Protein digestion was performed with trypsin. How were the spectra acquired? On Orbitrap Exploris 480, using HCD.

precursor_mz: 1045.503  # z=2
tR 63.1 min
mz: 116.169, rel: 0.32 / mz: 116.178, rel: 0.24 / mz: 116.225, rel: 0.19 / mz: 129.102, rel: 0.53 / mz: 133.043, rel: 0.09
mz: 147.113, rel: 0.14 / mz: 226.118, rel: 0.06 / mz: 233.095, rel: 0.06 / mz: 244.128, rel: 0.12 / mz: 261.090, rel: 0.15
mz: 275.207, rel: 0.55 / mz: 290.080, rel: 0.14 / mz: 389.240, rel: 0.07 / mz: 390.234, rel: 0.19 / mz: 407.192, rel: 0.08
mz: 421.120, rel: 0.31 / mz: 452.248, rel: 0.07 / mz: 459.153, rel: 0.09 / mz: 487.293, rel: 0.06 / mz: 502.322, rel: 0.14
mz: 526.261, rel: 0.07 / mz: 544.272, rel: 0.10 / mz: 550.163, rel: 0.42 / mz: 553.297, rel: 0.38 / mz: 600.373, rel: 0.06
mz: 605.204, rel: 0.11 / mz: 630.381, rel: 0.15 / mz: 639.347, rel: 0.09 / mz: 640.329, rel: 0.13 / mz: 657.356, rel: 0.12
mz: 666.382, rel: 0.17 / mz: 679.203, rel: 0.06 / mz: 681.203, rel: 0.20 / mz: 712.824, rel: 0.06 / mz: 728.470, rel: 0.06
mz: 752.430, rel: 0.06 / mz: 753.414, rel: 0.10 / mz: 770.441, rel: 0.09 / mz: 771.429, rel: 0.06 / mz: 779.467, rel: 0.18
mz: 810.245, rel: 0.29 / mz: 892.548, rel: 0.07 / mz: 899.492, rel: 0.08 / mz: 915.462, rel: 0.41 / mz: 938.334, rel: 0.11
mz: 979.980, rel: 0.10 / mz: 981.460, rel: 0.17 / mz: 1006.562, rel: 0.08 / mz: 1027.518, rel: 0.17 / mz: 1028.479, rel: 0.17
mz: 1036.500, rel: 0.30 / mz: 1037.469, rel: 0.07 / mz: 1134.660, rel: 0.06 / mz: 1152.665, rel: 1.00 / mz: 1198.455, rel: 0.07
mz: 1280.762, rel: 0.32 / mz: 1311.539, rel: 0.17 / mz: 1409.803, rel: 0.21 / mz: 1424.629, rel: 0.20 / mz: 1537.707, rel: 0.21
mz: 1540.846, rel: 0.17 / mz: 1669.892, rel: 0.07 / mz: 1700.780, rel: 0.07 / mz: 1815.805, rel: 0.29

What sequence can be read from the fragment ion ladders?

Precursor (2+) at m/z 1045.503: neutral mass 2088.991 Da.

y ladder, read from the C-terminal end, beginning with water plus a proton (19.018):
y1 147.113: +128.095 = K
y2 275.207: +128.094 = K
y3 390.234: +115.027 = D
y4 553.297: +163.063 = Y
y5 666.382: +113.085 = L/I
y6 779.467: +113.085 = L/I
y7 892.548: +113.081 = L/I
y9 1152.665: +260.117 = possibly L/I + M(+15.99), or P + Y (order not shown)
y10 1280.762: +128.097 = K
y11 1409.803: +129.041 = E
y12 1540.846: +131.043 = M
y13 1669.892: +129.046 = E
Difference between MH+ and the last y ion: 420.11 = a stretch that the mass alone does not identify

b series, N-terminal residue first, counted from a proton (1.007):
b2 261.090: +260.083 = possibly E + M (order not shown)
b3 421.120: +160.030 = C(+57.02)
b4 550.163: +129.043 = E
b5 681.203: +131.040 = M
b6 810.245: +129.042 = E
b7 938.334: +128.089 = K
b9 1198.455: +260.121 = possibly L/I + M(+15.99), or P + Y (order not shown)
b10 1311.539: +113.084 = L/I
b11 1424.629: +113.090 = L/I
b12 1537.707: +113.078 = L/I
b13 1700.780: +163.073 = Y
b14 1815.805: +115.025 = D
Delta mass, final b ion to full peptide (MH+ minus water): 256.18 = maybe K + K

So far the sequence reads {260.083}C[+57.0215]EMEK{260.121}LLLYDKK, with masses in place of the unread parts. Each L may be isoleucine.

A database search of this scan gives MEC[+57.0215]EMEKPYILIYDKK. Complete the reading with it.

260.083 Da is ME, whose residues add up to 260.083.
260.121 Da is PY, whose residues add up to 260.116.
Calculated mass 2088.993 Da; observed 2088.991 Da.

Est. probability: 99%
Peak labels: 129.102 (y1-H2O), 133.043 (C(cam) immonium), 147.113 (y1), 233.095 (a2), 244.128 (DK internal), 261.090 (b2), 275.207 (y2), 290.080 (EC[+57.0215] internal), 390.234 (y3), 407.192 (YDK internal), 421.120 (b3), 487.293 (PYIL internal), 550.163 (b4), 553.297 (y4), 600.373 (PYILI internal), 666.382 (y5), 681.203 (b5), 779.467 (y6), 810.245 (b6), 892.548 (y7), 915.462 (y14++), 938.334 (b7), 979.980 (y15++), 1036.500 (p-H2O++), 1134.660 (y9-H2O), 1152.665 (y9), 1198.455 (b9), 1280.762 (y10), 1311.539 (b10), 1409.803 (y11), 1424.629 (b11), 1537.707 (b12), 1540.846 (y12), 1669.892 (y13), 1700.780 (b13), 1815.805 (b14)